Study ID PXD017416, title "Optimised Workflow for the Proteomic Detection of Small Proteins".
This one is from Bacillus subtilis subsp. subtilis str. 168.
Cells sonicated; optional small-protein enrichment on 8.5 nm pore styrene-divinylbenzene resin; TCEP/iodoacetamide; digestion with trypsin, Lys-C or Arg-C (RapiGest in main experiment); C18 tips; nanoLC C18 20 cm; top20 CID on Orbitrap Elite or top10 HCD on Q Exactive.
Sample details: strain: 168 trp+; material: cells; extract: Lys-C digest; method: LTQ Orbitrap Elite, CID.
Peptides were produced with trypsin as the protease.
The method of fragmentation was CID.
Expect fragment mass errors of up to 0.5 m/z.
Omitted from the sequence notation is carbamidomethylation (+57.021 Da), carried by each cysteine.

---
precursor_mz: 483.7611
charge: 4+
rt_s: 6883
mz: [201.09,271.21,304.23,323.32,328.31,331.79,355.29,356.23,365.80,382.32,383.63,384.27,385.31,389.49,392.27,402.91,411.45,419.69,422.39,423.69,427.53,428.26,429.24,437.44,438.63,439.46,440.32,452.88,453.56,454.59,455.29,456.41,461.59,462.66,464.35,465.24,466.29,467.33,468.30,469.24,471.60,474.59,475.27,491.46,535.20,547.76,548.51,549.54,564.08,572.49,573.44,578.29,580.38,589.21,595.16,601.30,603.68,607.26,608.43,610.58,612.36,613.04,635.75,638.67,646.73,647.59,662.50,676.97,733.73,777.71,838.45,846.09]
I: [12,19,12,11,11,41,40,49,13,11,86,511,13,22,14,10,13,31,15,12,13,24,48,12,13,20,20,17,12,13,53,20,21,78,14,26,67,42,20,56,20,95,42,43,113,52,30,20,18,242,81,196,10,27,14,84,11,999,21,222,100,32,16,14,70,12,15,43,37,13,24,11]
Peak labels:
491.46 y8++
547.76 y9++
612.36 y10++
676.97 y11++
535.20 y13+++
607.26 y15+++
355.29 b6++
838.45 b7+
578.29 b10++ or y14+++
Candidate peptides:
1. LSEHLEELGFDLVRFK, probability 0.99
Modifications: none; Formula: C89H138N22O26; Precursor error: +0.0 ppm; Backbone bonds with an ion: 6 of 15; Organism: Bacillus subtilis; Order not shown by the fragments: S2-E3, H4-L5, G9-K16